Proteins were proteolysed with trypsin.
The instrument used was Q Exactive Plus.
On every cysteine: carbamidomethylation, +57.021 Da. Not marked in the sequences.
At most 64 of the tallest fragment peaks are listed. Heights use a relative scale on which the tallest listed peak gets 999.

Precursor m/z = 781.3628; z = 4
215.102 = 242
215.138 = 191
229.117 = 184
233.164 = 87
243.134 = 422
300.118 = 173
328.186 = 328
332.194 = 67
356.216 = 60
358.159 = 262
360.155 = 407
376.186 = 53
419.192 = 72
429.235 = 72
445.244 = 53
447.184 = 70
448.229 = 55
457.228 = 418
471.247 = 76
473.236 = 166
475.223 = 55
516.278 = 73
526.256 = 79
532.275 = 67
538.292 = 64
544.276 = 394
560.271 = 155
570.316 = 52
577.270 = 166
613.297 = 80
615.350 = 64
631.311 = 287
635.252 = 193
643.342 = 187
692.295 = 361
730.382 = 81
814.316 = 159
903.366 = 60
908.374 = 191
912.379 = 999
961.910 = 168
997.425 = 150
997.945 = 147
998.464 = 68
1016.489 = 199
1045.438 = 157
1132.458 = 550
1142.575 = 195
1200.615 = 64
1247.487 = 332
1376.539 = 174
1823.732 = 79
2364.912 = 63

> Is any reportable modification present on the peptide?
Yes, this peptide has deamidation on N19.

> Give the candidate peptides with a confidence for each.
{"VDLEISPDFLAVPVGGHEN(+0.98)SHCICGNER": "99%"}

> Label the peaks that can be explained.
b2 = 215.102 | int(LE-CO) = 215.138 | int(DL) = 229.117 | int(LE) = 243.134 | int(SPD) = 300.118 | b3 = 328.186 | int(FLA) = 332.194 | int(LEI) = 356.216 | int(DLE) = 358.159 | int(PDF) = 360.155 | int(DFL) = 376.186 | a4 = 429.235 | int(SPDF) = 447.184 | int(PVGGH) = 448.229 | b4 = 457.228 | int(PDFL) = 473.236 | y4 = 475.223 | int(PDFLA) = 544.276 | b5 = 570.316 | int(PVGGHE) = 577.270 | y5 = 635.252 | int(PDFLAV) = 643.342 | y14++ = 814.316 | y16-H2O++ = 903.366 | y7 = 908.374 | y16++ = 912.379 | y17++ = 961.910 | y18++ = 997.425 | b9 = 1016.489 | y8 = 1045.438 | y9 = 1132.458 | b11 = 1200.615 | y10 = 1247.487 | y11 = 1376.539 | y16 = 1823.732

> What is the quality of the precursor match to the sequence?
Calculation gives m/z 781.3631, hence an error of -0.4 ppm.

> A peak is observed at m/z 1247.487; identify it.
m/z 1247.487 is y10: the last 10 residues (NSHCICGNER), charge 1+.

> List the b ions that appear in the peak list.
b2, b3, b4, b5, b9 and b11.

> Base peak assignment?
The peak at m/z 912.379 belongs to y16++, i.e. the last 16 residues (PVGGHENSHCICGNER), charge 2+.